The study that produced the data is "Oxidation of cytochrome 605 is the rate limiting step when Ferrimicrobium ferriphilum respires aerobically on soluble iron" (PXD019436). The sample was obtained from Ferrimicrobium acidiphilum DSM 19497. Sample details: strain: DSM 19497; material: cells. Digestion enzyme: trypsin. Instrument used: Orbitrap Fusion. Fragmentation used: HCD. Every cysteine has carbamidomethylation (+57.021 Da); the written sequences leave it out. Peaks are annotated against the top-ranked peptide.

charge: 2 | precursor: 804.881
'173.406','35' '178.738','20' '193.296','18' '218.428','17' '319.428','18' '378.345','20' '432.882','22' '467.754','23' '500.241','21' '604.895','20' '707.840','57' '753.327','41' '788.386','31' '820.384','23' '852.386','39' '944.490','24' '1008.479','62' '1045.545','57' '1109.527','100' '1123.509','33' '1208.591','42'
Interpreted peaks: 753.327: y6 | 852.386: y7 | 1008.479: y9 | 1109.527: y10 | 1208.591: y11 | 500.241: b5 | 788.386: y7-64
Interpretation: EGDVVTGVVSQM[Oxidation]DTR
Probability correct: 90%
Chemical formula: C64H109N19O27S | Theoretical neutral mass: 1607.7461 Da | Organism: Ferrimicrobium acidiphilum | Order taken from the database: E1-V4, G7-V8, S10-R15